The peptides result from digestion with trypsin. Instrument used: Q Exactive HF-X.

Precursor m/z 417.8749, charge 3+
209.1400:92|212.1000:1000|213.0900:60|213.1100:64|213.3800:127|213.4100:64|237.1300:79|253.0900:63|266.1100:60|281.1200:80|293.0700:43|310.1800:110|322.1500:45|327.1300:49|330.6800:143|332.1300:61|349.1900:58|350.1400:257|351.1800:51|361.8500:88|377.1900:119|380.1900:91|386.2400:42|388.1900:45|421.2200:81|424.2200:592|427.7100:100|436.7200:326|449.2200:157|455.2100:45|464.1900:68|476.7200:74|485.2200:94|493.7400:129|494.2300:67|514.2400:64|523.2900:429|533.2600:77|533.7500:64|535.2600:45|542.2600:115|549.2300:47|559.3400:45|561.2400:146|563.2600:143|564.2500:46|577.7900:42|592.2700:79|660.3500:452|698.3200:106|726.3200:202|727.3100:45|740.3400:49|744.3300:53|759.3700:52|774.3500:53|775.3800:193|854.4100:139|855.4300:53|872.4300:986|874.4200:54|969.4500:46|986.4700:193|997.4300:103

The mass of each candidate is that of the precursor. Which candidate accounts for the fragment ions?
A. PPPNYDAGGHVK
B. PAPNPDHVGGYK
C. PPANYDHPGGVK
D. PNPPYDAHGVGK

Choice B, PAPNPDHVGGYK. Matched ions (b and y): 1 for A, 15 for B, 6 for C and 2 for D.

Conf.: 99%
Assigned peaks: internal PD 213.09, y2 310.18, internal NPD 327.13, y6(2+) 330.68, y3-18 349.19, internal HVGG 351.18, y10(3+) 361.85, b4 380.19, y7(2+) 388.19, y4 424.22, y8-18(2+) 427.71, y8(2+) 436.72, internal PDHV 449.22, internal NPDH 464.19, y9-17(2+) 485.22, y9(2+) 493.74, y5 523.29, y10-18(2+) 533.26, y10-17(2+) 533.75, y10(2+) 542.26, internal PNPDH 561.24, internal PDHVGG 563.26, y11(2+) 577.79, b6 592.27, y6 660.35, y7 775.38, y8-18 854.41, y8 872.43, y9-17 969.45, y9 986.47